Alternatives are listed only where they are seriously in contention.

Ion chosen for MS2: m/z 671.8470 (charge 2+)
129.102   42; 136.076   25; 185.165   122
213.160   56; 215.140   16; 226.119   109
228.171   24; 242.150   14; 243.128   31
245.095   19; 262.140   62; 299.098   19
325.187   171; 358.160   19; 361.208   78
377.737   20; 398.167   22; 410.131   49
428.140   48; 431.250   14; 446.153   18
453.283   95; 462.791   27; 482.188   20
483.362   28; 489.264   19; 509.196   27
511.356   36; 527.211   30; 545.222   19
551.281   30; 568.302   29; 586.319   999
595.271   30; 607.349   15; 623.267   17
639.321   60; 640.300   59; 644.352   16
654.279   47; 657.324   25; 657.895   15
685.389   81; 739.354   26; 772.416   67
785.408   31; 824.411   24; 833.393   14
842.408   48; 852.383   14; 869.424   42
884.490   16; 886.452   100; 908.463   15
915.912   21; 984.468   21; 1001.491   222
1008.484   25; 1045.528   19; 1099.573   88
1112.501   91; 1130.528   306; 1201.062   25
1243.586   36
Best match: VLEDNSVPQVKD
Assignment confidence: high
Elemental formula: C57H95N15O22 | Backbone bonds with an ion: 8 of 11 | Precursor neutral mass: 1341.679 Da | Order not shown by the fragments: V1-L2, D4-N5, K11-D12
Interpreted peaks:
129.102   42 "n/a"; 136.076   25 "n/a"; 185.165   122 "a2"
213.160   56 "b2"; 215.140   16 "n/a"; 226.119   109 "internal-PQ"
228.171   24 "internal-VK"; 242.150   14 "n/a"; 243.128   31 "n/a"
245.095   19 "n/a"; 262.140   62 "y2"; 299.098   19 "n/a"
325.187   171 "internal-VPQ"; 358.160   19 "internal-LED"; 361.208   78 "y3"
377.737   20 "n/a"; 398.167   22 "n/a"; 410.131   49 "n/a"
428.140   48 "n/a"; 431.250   14 "n/a"; 446.153   18 "internal-EDNS"
453.283   95 "internal-PQVK"; 462.791   27 "n/a"; 482.188   20 "n/a"
483.362   28 "n/a"; 489.264   19 "y4"; 509.196   27 "n/a"
511.356   36 "n/a"; 527.211   30 "n/a"; 545.222   19 "n/a"
551.281   30 "n/a"; 568.302   29 "y5-18"; 586.319   999 "y5"
595.271   30 "n/a"; 607.349   15 "n/a"; 623.267   17 "n/a"
639.321   60 "n/a"; 640.300   59 "b6-18"; 644.352   16 "n/a"
654.279   47 "n/a"; 657.324   25 "n/a"; 657.895   15 "n/a"
685.389   81 "y6"; 739.354   26 "b7-18"; 772.416   67 "y7"
785.408   31 "n/a"; 824.411   24 "n/a"; 833.393   14 "n/a"
842.408   48 "n/a"; 852.383   14 "n/a"; 869.424   42 "n/a"
884.490   16 "n/a"; 886.452   100 "n/a"; 908.463   15 "n/a"
915.912   21 "n/a"; 984.468   21 "y9-17"; 1001.491   222 "y9"
1008.484   25 "n/a"; 1045.528   19 "n/a"; 1099.573   88 "n/a"
1112.501   91 "n/a"; 1130.528   306 "y10"; 1201.062   25 "n/a"
1243.586   36 "n/a"

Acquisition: Sample origin: Mus musculus. Protein cleavage by trypsin. Instrument for these spectra: Q Exactive.